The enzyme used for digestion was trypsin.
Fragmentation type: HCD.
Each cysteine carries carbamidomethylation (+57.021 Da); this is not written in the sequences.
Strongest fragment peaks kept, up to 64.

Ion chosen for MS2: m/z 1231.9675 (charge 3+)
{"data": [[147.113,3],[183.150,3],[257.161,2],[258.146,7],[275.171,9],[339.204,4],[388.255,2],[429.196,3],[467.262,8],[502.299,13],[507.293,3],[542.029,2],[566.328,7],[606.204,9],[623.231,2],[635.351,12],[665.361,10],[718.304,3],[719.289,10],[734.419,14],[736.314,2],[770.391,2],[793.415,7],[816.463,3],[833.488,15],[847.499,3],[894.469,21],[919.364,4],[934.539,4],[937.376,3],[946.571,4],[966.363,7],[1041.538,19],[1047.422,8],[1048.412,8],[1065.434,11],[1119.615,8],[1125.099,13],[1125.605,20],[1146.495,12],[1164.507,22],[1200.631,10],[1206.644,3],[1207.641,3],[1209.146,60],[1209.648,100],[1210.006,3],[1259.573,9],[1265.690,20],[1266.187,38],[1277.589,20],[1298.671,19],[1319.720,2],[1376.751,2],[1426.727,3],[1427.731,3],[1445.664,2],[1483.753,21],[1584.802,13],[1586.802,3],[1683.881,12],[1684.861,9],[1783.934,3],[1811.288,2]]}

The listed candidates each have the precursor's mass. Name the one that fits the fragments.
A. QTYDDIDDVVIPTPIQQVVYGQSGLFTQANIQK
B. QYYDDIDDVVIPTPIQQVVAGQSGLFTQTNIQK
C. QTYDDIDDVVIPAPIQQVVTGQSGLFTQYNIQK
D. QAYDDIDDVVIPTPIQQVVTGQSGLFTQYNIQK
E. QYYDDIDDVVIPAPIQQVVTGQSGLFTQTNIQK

The answer is QTYDDIDDVVIPAPIQQVVTGQSGLFTQYNIQK, option C.

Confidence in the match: 99%
Assigned peaks:
| m/z | ion |
|---|---|
| 147.113 | y1 |
| 257.161 | y2-H2O |
| 258.146 | y2-NH3 |
| 275.171 | y2 |
| 339.204 | int. PIQ |
| 388.255 | y3 |
| 429.196 | int. DDVV |
| 467.262 | int. PIQQ |
| 502.299 | y4 |
| 507.293 | int. PAPIQ |
| 566.328 | int. PIQQV |
| 606.204 | b5-NH3 |
| 623.231 | b5 |
| 635.351 | int. PAPIQQ |
| 665.361 | y5 |
| 718.304 | b6-H2O |
| 719.289 | b6-NH3 |
| 736.314 | b6 |
| 793.415 | y6 |
| 894.469 | y7 |
| 966.363 | b8 |
| 1041.538 | y8 |
| 1047.422 | b9-H2O |
| 1048.412 | b9-NH3 |
| 1065.434 | b9 |
| 1125.099 | y20^2 |
| 1125.605 | y20^2 13C |
| 1146.495 | b10-H2O |
| 1164.507 | b10 |
| 1200.631 | y22-NH3^2 |
| 1209.146 | y22^2 |
| 1209.648 | y22^2 13C |
| 1259.573 | b11-H2O |
| 1265.690 | y23^2 |
| 1266.187 | y23^2 13C |
| 1277.589 | b11 |
| 1298.671 | y11 |
| 1426.727 | y12 |
| 1427.731 | y12 13C |
| 1445.664 | b13 |
| 1483.753 | y13 |
| 1584.802 | y14 |
| 1683.881 | y15 |